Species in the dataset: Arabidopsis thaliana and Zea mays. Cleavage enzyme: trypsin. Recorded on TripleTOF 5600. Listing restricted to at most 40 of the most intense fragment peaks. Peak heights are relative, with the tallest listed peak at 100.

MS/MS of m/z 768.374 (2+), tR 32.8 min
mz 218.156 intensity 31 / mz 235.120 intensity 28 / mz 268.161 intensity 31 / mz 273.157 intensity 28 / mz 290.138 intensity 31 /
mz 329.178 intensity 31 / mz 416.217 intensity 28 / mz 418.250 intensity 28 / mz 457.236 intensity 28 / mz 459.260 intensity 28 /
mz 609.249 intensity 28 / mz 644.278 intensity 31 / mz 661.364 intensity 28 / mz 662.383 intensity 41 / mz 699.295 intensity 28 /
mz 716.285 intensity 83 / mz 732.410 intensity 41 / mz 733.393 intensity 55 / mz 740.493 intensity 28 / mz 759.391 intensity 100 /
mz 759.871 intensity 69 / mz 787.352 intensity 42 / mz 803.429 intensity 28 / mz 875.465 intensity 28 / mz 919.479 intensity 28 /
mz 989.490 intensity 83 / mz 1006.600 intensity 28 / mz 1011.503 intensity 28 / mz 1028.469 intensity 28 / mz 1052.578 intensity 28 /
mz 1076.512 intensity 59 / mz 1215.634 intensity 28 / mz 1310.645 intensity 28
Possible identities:
1) QPSFSDAAATAAAEAK: 90%
Mods: none; Elemental formula: C65H102N18O25; Theoretical neutral mass: 1534.7264 Da; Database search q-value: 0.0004; Precursor neutral mass: 1534.733 Da; Stretches of unproven order: Q1-P2, S3-F4, D6-A7, T10-A12, A13-E14, A15-K16
Assignments:
218.156	y2
329.178	y3-H2O
418.250	y4
644.278	b6-H2O
661.364	y7
716.285	b7-NH3
732.410	y8
759.391	precursor-H2O++
759.871	precursor-NH3++
787.352	b8-NH3
803.429	y9
989.490	y11
1076.512	y12
1310.645	y14